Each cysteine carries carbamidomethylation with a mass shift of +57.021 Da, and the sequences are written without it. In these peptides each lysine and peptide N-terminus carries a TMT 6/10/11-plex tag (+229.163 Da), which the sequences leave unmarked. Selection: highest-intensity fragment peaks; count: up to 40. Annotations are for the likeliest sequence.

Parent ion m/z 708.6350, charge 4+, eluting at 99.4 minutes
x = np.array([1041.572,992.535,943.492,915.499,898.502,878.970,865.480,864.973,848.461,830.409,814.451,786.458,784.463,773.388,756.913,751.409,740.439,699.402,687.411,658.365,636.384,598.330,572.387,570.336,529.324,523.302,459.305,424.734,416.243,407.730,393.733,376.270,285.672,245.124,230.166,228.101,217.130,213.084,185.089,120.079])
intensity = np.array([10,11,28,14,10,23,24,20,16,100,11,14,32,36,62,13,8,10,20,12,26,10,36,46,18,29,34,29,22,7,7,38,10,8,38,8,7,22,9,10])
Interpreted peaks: 376.270 is y1 +K | 523.302 is y2 +M(ox) | 636.384 is y3 +L | 751.409 is y4 +D | 848.461 is y5 +P | 424.734 is y5++ | 416.243 is b1 +W | 529.324 is b2 +I | 658.365 is b3 +E | 773.388 is b4 +D | 830.409 is b5 +G | 943.492 is b6 +I | 699.402 is b8++ +PK | 756.913 is b9++ +D | 878.970 is b11++ +PF | 992.535 is b13++ +LN | 459.305 is y2-CH4SO | 572.387 is y3-CH4SO | 687.411 is y4-CH4SO | 784.463 is y5-CH4SO | 898.502 is y6-CH4SO | 915.499 is a6 | 185.089 is int(DP-CO) | 213.084 is int(DP) | 217.130 is int(PF-CO) | 245.124 is int(PF) | 570.336 is int(PKD) | 814.451 is int(PKDPF) | 120.079 is Imm-F | 230.166 is cleaved tag
Match: WIEDGIPKDPFLNPDLM(ox)K (prob. 0.99)
Modifications: oxidation on M17 | Molecular formula: C123[13C]12H210N25[15N]3O35S | Calculated monoisotopic mass: 2830.5548 Da | Error: -15.5 ppm | Share of listed intensity explained: 87% | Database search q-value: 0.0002 | From protein: Guanine nucleotide-binding protein G(I)/G(S)/G(O) subunit gamma-13 (Gng13, Q9JMF3) | Residues: 37-54 | Residues whose order the peaks leave open: P7-K8, P10-F11, L12-N13

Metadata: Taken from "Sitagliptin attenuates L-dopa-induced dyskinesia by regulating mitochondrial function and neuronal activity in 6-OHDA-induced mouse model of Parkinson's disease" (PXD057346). organism=Mus musculus. Experimental condition: run type: fraction series; material: striatum; mixed conditions: vehicle + L-dopa and sitagliptin + L-dopa; fraction: fraction 09. enzyme=trypsin. The spectra come from Orbitrap Exploris 240, and fragmentation was by HCD.